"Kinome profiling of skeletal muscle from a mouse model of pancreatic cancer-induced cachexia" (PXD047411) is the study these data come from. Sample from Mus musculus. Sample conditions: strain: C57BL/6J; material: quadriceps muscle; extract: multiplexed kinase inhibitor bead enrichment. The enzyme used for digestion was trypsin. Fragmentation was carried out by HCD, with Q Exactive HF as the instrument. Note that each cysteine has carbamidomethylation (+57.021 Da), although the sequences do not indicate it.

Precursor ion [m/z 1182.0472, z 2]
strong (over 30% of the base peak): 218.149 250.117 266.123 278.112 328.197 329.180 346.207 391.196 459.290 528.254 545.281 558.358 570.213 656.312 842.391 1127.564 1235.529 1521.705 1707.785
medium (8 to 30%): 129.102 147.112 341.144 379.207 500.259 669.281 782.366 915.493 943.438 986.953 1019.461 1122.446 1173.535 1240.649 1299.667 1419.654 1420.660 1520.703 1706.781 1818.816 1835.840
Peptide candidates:
#1 QYLHQWT[Dehydrated]CHPDQNDVIQAK - very weak, 35%
Identified fragments: [(129.102, "y1-H2O"), (147.112, "y1"), (218.149, "y2"), (328.197, "y3-H2O"), (329.180, "y3-NH3"), (341.144, "PDQ internal"), (346.207, "y3"), (379.207, "LHQ internal"), (459.290, "y4"), (558.358, "y5"), (570.213, "PDQND internal"), (669.281, "PDQNDV internal"), (915.493, "y8"), (1127.564, "y10"), (1173.535, "precursor-NH3^2")]